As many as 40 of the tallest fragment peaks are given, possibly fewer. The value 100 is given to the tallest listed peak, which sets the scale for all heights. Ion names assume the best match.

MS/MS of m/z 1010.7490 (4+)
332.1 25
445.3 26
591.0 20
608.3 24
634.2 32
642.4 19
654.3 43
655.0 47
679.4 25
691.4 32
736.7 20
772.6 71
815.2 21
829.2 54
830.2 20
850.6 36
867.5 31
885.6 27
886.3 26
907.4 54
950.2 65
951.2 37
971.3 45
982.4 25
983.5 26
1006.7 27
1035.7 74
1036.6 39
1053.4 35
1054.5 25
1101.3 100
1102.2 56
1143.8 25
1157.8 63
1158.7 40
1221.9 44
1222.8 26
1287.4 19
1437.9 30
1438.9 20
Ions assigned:
- y3, 332.1
- y4, 445.3
- y5, 608.3
- y6, 679.4
- y8, 867.5
- y9, 982.4
- y10, 1053.4
- b12^2, 654.3
- b16^2, 850.6
- b17^2, 907.4
- b18^2, 971.3
- b19^2, 1035.7
- b20^2, 1101.3
- b21^2, 1157.8
- b23^2, 1287.4
- b26^2, 1437.9
- b22^2 or y22^2, 1221.9
- parent-H2O^4, 1006.7
- y10+i, 1054.5
Rank 1: SLRPDAENNPGRPPPTLQEMIQMTAEIADGMAYLNAK, probable
Theoretical neutral mass: 4038.9602 Da
Error: +1.7 ppm
Intensity explained: 51%
Backbone bonds with an ion: 16 of 36
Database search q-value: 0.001
Taxon: Mus musculus
Neutral mass: 4038.967 Da
Residues whose order the peaks leave open: S1-R12, P13-T16, Q22-M23, T24-E26, G30-M31, N35-K37

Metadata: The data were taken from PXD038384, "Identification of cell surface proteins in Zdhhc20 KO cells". The biological source of the sample is Mus musculus. ZDHHC20, a palmitoyl transferase found in an shRNA screen to promote the metastatic outgrowth of pancreatic cancer cells, was knocked out by CRISPR/Cas9 in mouse pancreatic cancer cells. The cell surface proteome of the knockout cells was compared with that of the parental cells. Sample conditions: material: pancreatic cancer cells; genotype: wild type (parental); extract: cell surface biotinylation enrichment. Protease for the digest: trypsin. The spectra come from Orbitrap Fusion Lumos, and fragmentation was by HCD. Low-resolution MS/MS; allow 0.5 m/z on fragment masses.